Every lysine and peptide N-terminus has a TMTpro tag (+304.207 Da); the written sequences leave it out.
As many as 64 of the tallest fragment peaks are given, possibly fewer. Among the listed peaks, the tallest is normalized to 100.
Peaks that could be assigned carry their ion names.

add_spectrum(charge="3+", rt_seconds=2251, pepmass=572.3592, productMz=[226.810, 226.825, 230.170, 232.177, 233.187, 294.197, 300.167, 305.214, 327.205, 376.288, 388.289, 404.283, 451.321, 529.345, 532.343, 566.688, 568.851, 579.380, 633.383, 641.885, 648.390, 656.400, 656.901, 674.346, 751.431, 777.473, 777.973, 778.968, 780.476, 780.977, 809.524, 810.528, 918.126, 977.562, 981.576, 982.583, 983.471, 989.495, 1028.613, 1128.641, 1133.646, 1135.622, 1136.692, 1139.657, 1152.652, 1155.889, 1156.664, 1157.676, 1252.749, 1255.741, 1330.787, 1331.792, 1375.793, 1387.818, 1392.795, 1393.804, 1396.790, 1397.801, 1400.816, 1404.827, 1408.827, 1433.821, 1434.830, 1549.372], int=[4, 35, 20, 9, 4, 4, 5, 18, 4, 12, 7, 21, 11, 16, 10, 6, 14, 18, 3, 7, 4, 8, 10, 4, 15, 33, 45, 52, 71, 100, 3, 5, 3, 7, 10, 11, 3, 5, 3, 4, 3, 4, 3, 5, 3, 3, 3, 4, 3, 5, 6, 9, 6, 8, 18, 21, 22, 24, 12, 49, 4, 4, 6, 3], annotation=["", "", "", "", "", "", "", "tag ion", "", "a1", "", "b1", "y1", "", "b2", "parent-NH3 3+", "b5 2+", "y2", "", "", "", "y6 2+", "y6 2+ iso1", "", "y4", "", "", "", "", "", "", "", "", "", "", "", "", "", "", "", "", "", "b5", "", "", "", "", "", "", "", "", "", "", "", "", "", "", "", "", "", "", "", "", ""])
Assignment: VQKGDQK
Certainty: strong, 90%
Explained intensity: 17%; Bond coverage: 5 of 6; Residues the ladder does not order: G4-D5

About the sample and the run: Proteins were proteolysed with trypsin. The measurements were made on Orbitrap Fusion Lumos.